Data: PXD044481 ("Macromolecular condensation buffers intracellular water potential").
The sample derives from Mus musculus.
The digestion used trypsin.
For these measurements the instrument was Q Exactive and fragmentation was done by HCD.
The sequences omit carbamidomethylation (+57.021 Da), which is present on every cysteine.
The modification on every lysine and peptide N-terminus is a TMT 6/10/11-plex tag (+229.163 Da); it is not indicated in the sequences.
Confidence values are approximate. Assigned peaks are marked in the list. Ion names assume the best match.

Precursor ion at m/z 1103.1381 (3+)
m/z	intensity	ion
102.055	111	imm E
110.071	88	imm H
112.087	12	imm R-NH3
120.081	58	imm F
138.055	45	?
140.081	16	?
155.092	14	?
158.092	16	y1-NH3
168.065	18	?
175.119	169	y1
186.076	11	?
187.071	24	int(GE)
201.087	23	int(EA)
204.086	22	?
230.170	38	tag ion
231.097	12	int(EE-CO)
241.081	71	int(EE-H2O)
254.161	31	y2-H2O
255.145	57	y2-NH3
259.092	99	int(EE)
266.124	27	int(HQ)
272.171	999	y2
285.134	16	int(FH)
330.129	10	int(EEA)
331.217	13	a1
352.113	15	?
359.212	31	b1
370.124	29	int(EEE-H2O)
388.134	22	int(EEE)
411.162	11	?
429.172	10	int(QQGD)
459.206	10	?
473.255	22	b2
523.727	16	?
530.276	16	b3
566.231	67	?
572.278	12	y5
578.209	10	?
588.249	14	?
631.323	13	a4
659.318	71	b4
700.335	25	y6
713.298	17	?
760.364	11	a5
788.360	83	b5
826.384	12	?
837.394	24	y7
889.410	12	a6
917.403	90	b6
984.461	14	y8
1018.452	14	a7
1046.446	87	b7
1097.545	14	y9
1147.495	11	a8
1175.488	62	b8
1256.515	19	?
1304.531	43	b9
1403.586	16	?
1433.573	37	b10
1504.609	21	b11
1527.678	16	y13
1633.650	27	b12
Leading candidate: ENGEEEEEEEAEFGEEDLFHQQGDPR - confident
Mods: only the fixed ones | Elemental formula: C135[13C]4H200N35[15N]O58 | Precursor mass error: +0.4 ppm | Protein: Lamin-B2 (Lmnb2, P21619) | Precursor neutral mass: 3306.392 Da | Residues the ladder does not order: G14-D17, Q22-D24